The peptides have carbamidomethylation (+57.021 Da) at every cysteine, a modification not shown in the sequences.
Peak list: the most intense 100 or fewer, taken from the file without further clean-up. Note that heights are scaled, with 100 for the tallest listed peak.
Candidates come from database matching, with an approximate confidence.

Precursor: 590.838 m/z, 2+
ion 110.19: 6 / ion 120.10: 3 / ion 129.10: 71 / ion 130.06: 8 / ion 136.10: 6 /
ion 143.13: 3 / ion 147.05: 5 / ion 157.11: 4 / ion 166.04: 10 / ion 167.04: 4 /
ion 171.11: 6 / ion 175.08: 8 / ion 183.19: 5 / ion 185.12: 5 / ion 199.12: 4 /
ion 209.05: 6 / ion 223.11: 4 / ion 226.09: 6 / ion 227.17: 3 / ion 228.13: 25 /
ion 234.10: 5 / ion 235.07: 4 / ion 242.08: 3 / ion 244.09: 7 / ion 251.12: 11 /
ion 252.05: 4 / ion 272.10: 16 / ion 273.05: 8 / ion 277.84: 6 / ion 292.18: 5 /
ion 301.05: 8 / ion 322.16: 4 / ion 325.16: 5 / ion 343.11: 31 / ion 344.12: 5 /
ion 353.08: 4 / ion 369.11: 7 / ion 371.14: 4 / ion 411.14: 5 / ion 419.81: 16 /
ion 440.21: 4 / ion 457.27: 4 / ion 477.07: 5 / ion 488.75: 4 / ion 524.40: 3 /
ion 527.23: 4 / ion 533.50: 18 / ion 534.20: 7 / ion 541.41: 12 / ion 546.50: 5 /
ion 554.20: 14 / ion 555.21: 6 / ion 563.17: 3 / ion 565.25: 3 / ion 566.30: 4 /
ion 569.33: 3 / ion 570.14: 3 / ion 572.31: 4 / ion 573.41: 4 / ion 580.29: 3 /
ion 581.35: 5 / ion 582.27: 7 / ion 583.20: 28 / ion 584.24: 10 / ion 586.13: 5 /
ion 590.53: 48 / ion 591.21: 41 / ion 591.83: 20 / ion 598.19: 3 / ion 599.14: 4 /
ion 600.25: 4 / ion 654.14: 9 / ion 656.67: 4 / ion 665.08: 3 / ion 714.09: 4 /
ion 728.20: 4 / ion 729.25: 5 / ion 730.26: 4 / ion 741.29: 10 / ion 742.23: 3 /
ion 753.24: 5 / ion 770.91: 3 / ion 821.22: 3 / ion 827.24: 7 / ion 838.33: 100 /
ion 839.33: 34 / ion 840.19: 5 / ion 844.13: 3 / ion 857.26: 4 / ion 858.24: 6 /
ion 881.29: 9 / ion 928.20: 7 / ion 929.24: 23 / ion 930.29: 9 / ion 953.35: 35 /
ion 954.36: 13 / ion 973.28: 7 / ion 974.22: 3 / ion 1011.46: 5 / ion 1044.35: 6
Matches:
1) VKDPSAPPLTR | 0.99
Mods: none; Chemical formula: C52H89N15O16; Theoretical neutral mass: 1179.6612 Da; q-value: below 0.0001; Measured neutral mass: 1179.661 Da; Residues the ladder does not order: P7-T10
Ions assigned: 838.33 is y8; 953.35 is y9; 839.33 is y8 M+1; 343.11 is b3; 583.20 is y5; 228.13 is b2; 419.81 is y8^2; 954.36 is y9 M+1; 541.41 is y10^2; 584.24 is y5 M+1; 741.29 is y7; 654.14 is y6; 175.08 is y1; 325.16 is b3-18; 527.23 is b5; 440.21 is b4; 598.19 is b6; 565.25 is y5-18; 742.23 is y7 M+1

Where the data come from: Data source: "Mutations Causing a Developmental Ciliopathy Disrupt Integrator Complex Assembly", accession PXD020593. Species listed for the study: Drosophila melanogaster and Homo sapiens. Sample conditions: strain: S2. The peptides come from proteins digested with trypsin. Spectra from Orbitrap Fusion. The fragment scans are low resolution (about ±0.5 m/z).